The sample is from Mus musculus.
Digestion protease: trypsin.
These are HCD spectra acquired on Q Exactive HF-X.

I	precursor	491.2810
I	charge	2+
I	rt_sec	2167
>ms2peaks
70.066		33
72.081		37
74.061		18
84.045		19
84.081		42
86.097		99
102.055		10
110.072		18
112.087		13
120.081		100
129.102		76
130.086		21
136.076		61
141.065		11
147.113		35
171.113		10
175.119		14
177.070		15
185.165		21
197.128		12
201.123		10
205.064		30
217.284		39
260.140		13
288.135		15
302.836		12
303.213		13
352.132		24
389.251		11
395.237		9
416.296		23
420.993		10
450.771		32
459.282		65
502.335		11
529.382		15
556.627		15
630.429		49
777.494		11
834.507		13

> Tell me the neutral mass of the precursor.
That works out to 980.547 Da: (m/z − 1.00728) × 2.

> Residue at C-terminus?
It is lysine (K).

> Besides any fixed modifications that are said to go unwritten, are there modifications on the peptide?
Yes, the peptide is modified: oxidation on M1.

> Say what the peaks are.
m/z 147.113: y1+ +K
m/z 303.213: y2+ +R
m/z 416.296: y3+ +L
m/z 529.382: y4+ +I
m/z 630.429: y5+ +T
m/z 777.494: y6+ +F
m/z 389.251: y6++
m/z 205.064: b2+ +M(ox)G
m/z 352.132: b3+ +F
m/z 129.102: y1-H2O+
m/z 130.086: y1-NH3+
m/z 141.065: b2-CH4SO+
m/z 288.135: b3-CH4SO+
m/z 177.070: a2+
m/z 459.282: p-CH4SO++
m/z 74.061: imm(T)
m/z 84.081: imm(K-NH3)
m/z 86.097: imm(L/I)
m/z 112.087: imm(R-NH3)
m/z 120.081: imm(F)

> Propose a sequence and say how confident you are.
M(ox)GFTILRK, 0.99

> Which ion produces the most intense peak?
Identity of m/z 120.081: imm(F) - the immonium ion of phenylalanine.

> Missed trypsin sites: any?
missed=1; after R7.

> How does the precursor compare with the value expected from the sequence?
Theoretical m/z 491.2811; mass error -0.3 ppm.